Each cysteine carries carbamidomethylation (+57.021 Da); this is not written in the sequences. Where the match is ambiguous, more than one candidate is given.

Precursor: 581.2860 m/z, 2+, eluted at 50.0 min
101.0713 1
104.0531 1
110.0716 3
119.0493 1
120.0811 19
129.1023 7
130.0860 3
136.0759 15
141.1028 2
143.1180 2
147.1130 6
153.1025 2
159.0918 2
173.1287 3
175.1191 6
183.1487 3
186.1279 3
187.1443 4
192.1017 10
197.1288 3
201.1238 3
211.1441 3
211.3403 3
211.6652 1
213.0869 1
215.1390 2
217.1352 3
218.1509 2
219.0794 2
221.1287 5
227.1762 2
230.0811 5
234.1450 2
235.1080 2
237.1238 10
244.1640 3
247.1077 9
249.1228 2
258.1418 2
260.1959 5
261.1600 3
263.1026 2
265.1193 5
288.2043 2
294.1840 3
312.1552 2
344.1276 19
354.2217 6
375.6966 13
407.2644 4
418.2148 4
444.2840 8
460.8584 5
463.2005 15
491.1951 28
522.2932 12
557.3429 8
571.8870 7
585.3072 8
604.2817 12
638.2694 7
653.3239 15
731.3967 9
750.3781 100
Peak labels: 104.0531 imm. M, 120.0811 imm. F, 129.1023 y1-H2O, 130.0860 y1-NH3, 136.0759 imm. Y, 147.1130 y1, 221.1287 internal TF-CO, 235.1080 internal DF-CO, 237.1238 a2, 247.1077 b2-H2O, 249.1228 internal TF, 260.1959 y2, 261.1600 internal FL, 263.1026 internal DF, 265.1193 b2, 344.1276 internal PMD, 375.6966 y6++, 407.2644 y3, 491.1951 internal FPMD, 522.2932 y4, 604.2817 internal PMDFL, 653.3239 y5, 750.3781 y6
Best hit: YTFPMDFLK
Reliability: almost certain, 99%
Modifications: none
Calculated monoisotopic mass: 1160.5576 Da
Backbone bonds with an ion: 7 of 8
Source protein: GMP phosphodiesterase delta subunit domain-containing protein (PPAR00522_LOCUS244, A0A7S0UIK8)
Position in protein: 80-88
Order taken from the database: Y1-T2

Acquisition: The material is from Polytomella sp. SAG 198.80. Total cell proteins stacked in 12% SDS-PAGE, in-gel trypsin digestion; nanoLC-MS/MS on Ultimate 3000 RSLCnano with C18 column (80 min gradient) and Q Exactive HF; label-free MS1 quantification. Proteolysis: trypsin. The peptides were measured on Q Exactive HF.